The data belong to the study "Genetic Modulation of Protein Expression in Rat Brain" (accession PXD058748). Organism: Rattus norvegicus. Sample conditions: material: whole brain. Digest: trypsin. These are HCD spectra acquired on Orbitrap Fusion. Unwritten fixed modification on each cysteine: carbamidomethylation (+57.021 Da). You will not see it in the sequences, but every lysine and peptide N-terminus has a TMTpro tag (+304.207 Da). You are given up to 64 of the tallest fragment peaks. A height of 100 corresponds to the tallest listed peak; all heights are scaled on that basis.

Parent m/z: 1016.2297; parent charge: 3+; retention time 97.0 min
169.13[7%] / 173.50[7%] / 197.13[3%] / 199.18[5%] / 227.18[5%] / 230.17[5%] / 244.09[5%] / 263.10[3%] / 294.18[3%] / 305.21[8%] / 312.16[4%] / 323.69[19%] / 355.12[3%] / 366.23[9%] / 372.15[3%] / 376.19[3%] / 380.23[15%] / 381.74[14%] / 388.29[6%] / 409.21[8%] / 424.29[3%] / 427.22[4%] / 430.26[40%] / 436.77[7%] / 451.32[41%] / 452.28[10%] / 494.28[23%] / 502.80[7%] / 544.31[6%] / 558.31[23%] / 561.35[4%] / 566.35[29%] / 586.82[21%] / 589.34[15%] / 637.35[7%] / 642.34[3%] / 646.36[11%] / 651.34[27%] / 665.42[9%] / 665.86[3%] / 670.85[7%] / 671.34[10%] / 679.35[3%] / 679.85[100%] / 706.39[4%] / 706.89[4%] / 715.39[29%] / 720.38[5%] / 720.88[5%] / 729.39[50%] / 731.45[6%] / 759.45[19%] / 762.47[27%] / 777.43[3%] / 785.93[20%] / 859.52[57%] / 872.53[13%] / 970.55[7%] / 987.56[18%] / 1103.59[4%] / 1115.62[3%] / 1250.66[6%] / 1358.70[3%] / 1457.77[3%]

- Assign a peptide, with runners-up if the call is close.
  1. FHGILDQGEGVLIIFDEPPVDK - very strong, 99%

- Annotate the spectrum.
  internal PV-CO = 169.13 | internal PV = 197.13 | internal IL-CO = 199.18 | internal IL = 227.18 | internal DQ = 244.09 | internal FD = 263.10 | internal PPV = 294.18 | intact tag = 305.21 | internal PVD = 312.16 | b3^2+ = 323.69 | internal QGEG = 372.15 | internal IFD = 376.19 | b4^2+ = 380.23 | y4^2+ = 381.74 | internal PPVD = 409.21 | a1 = 424.29 | y5^2+ = 430.26 | b5^2+ = 436.77 | y1 = 451.32 | b1 = 452.28 | b6^2+ = 494.28 | b7^2+ = 558.31 | a2 = 561.35 | y2 = 566.35 | b8^2+ = 586.82 | b2 = 589.34 | b9-H2O^2+ = 642.34 | b3 = 646.36 | b9^2+ = 651.34 | y3 = 665.42 | b10-H2O^2+ = 670.85 | b10-NH3^2+ = 671.34 | b10^2+ = 679.85 | b11-H2O^2+ = 720.38 | b11-NH3^2+ = 720.88 | b11^2+ = 729.39 | a4 = 731.45 | b4 = 759.45 | y4 = 762.47 | b12^2+ = 785.93 | y5 = 859.52 | b5 = 872.53 | y6-H2O = 970.55 | b6 = 987.56 | y7 = 1103.59 | b7 = 1115.62 | y8 = 1250.66 | b10 = 1358.70 | b11 = 1457.77

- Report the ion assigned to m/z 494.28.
  The ion at m/z 494.28 is b6^2+, corresponding to the first 6 residues (FHGILD), charge 2+.

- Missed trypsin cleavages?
  No, none.

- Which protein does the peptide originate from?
  26S proteasome non-ATPase regulatory subunit 11 (Psmd11, F1LMZ8), residues 374 to 395 (shared; other genes: 1).